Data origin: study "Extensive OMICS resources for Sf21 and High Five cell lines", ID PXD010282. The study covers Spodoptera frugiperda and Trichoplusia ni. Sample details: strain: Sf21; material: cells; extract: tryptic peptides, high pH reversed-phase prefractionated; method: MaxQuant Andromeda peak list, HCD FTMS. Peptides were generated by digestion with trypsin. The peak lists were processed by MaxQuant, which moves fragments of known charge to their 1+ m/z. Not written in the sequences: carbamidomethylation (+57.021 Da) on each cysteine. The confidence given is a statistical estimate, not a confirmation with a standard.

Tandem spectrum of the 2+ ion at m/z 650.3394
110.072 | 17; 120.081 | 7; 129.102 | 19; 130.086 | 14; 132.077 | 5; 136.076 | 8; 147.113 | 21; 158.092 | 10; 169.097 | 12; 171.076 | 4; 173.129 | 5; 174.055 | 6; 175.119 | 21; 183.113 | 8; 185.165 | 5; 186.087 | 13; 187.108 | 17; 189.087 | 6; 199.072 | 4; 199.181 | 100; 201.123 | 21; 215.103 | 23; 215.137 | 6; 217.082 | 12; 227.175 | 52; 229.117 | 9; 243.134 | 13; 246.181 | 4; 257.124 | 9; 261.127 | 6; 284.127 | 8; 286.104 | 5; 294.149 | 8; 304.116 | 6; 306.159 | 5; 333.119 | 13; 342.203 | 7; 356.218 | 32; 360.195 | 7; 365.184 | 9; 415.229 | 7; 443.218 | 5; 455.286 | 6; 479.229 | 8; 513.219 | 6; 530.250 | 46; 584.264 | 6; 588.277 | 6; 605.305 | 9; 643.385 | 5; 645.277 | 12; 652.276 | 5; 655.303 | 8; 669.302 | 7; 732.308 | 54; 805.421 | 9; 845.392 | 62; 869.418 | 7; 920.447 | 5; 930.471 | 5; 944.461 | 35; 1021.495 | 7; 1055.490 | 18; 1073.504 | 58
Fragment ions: 110.072 is imm(H), 158.092 is y1-NH3, 173.129 is internal-LS-CO, 175.119 is y1, 183.113 is internal-LS-H2O, 199.181 is a2, 201.123 is internal-LS, 215.137 is internal-IE-CO, 227.175 is b2, 229.117 is internal-EV, 243.134 is internal-IE, 306.159 is y2, 342.203 is internal-IEV, 356.218 is b3, 443.218 is y3, 455.286 is b4, 513.219 is y4-NH3, 530.250 is y4, 645.277 is y5, 732.308 is y6, 845.392 is y7, 944.461 is y8, 1055.490 is y9-H2O, 1073.504 is y9
Best match: LIEVLSDSHMR (almost certain, 99%)
Mods: none
Explained intensity: 63%
Bonds covered: 9 of 10
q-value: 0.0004
Neutral mass: 1298.664 Da